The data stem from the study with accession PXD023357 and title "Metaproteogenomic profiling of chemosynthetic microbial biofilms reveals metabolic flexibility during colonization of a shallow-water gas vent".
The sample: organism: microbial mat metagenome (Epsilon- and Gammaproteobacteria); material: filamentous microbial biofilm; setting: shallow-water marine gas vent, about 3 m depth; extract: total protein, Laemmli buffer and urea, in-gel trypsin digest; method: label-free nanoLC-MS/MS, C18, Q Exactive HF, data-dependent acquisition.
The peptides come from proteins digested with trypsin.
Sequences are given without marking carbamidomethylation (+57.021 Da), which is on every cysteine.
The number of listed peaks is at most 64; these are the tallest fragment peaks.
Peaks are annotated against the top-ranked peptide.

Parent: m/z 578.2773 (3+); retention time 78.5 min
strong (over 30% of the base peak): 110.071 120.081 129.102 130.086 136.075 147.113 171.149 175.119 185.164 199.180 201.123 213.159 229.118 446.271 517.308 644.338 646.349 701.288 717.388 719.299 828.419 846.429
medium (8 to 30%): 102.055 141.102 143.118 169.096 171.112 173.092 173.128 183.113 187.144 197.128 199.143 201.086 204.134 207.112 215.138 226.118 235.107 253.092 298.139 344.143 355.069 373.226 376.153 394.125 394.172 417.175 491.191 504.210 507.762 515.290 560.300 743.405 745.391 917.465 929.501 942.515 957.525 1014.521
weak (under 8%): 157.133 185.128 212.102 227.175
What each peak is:
| m/z | ion |
|---|---|
| 175.119 | y1 +R |
| 446.271 | y4 +GTI |
| 517.308 | y5 +A |
| 646.349 | y6 +E |
| 717.388 | y7 +A |
| 846.429 | y8 +E |
| 917.465 | y9 +A |
| 1014.521 | y10 +P |
| 507.762 | y10++ |
| 229.118 | b2 +DL |
| 376.153 | b3 +M[Oxidation] |
| 504.210 | b5 +GA |
| 719.299 | b7 +TN |
| 828.419 | y8-H2O |
| 701.288 | b7-H2O |
| 201.123 | a2 |
| 298.139 | int PAE |
| 102.055 | imm. E |
Possible sequences: {"DLM[Oxidation]GATNPAEAEAGTIR": "99%"}
PTMs: oxidation on M3 | Precursor error: +0.2 ppm | Bond coverage: 11 of 16